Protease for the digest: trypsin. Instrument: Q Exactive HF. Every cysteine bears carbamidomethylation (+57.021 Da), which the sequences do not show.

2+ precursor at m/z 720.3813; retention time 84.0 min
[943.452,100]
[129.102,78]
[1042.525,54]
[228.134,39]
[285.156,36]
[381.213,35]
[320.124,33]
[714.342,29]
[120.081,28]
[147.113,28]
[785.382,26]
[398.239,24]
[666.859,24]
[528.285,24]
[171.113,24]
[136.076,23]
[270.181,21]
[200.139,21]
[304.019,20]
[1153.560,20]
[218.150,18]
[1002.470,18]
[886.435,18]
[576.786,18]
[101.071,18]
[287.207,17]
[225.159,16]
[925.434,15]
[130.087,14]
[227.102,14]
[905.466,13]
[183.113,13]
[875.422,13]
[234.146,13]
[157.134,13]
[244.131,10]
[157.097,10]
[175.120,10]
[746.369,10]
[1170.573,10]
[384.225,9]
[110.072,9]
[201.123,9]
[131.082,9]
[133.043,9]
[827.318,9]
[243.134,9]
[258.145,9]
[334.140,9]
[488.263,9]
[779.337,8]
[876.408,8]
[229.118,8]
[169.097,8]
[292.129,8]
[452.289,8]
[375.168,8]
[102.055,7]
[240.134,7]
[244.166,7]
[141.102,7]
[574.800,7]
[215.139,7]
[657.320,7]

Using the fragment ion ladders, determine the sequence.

The precursor sits at m/z 720.3813 with charge 2+, so the neutral mass is 1438.748 Da.

Take water plus a proton (19.018) as the start and read the y series from the C-terminus:
y1 147.113: +128.095 = K
y2 218.150: +71.037 = A
y3 381.213: +163.063 = Y
y4 528.285: +147.072 = F
y5 657.320: +129.035 = E
y6 714.342: +57.022 = G
y7 785.382: +71.040 = A
y8 886.435: +101.053 = T
y9 943.452: +57.017 = G
y10 1042.525: +99.073 = V
y11 1170.573: +128.048 = Q
The last y ion falls 269.18 short of MH+, which corresponds to possibly L/I + R (order not shown)

Reading from the N-terminal end, the b series starts at a proton (1.007):
b2 171.113: +170.106 = possibly A + V, or G + L/I (order not shown)
b3 270.181: +99.068 = V
b4 398.239: +128.058 = Q

Combined: [gap 170.106]VQVGTAGEFYAK. These steps give only the mass of each gap.

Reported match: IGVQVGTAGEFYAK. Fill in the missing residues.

- IG: calculated 170.106, observed 170.106
Whole peptide: calculated 1438.746 Da, measured 1438.748.

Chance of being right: 99%
Ion assignments:
147.113: y1
218.150: y2
381.213: y3
528.285: y4
657.320: y5
714.342: y6
785.382: y7
886.435: y8
943.452: y9
1042.525: y10
1170.573: y11
171.113: b2
270.181: b3
398.239: b4
129.102: y1-H2O
130.087: y1-NH3
200.139: y2-H2O
201.123: y2-NH3
925.434: y9-H2O
1153.560: y11-NH3
576.786: y11-H2O++
157.097: int GV
228.134: int VQ
240.134: int VGT-H2O
258.145: int VGT
285.156: int GVQ
334.140: int GEF
384.225: int GVQV
101.071: imm Q
102.055: imm E
120.081: imm F
136.076: imm Y